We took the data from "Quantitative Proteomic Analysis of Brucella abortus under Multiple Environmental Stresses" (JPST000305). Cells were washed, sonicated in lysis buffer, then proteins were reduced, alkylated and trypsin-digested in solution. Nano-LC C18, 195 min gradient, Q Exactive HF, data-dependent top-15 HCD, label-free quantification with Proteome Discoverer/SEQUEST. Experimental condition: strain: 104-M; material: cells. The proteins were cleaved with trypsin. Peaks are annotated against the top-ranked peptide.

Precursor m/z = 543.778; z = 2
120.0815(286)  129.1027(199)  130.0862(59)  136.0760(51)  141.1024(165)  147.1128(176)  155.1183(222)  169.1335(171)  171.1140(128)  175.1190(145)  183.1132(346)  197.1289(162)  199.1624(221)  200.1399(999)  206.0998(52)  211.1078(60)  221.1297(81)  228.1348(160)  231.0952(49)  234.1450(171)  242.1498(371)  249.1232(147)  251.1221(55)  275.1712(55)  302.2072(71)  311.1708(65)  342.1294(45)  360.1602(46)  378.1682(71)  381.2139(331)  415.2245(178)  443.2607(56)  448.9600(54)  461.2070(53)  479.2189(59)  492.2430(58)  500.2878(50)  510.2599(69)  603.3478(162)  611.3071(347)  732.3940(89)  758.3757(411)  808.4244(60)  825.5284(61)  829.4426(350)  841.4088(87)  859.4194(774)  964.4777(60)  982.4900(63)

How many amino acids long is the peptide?
The peptide is 9 residues long.

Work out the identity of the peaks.
147.1128 = y1; 234.1450 = y2; 381.2139 = y3; 510.2599 = y4; 611.3071 = y5; 758.3757 = y6; 859.4194 = y7; 228.1348 = b2; 129.1027 = y1-H2O; 130.0862 = y1-NH3; 492.2430 = y4-H2O; 841.4088 = y7-H2O; 211.1078 = b2-NH3; 311.1708 = b3-H2O; 200.1399 = a2; 221.1297 = internal-TF-CO; 249.1232 = internal-TF; 378.1682 = internal-FTE; 120.0815 = F immonium

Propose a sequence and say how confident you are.
NLTFTEFSK
Assignment confidence: confident, 99%

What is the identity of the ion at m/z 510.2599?
What appears at m/z 510.2599 is y4, namely the last 4 residues (EFSK), charge 1+.

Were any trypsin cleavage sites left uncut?
No missed cleavages.

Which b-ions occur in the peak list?
b2.